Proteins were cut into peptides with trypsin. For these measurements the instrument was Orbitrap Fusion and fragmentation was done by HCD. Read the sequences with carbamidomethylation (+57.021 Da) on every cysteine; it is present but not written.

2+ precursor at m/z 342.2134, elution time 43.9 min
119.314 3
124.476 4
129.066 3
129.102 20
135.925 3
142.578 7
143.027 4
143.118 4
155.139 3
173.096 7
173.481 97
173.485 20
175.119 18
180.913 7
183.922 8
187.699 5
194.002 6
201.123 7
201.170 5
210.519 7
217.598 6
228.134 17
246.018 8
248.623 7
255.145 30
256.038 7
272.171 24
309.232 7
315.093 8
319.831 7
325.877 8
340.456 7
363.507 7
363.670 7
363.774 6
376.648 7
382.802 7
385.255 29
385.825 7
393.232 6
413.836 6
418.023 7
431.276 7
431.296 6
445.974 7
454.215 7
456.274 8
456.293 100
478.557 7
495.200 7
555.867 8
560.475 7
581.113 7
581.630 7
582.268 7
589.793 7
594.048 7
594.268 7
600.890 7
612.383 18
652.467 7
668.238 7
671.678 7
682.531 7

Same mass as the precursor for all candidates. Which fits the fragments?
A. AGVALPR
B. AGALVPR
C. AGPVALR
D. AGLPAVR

Candidate A. For the b and y ions, the match counts are 7 for A, 4 for B, 3 for C and 3 for D.

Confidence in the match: very strong
Fragment assignments:
m/z 129.066: b2
m/z 175.119: y1
m/z 228.134: b3
m/z 255.145: y2-17
m/z 272.171: y2
m/z 385.255: y3
m/z 456.293: y4
m/z 612.383: y6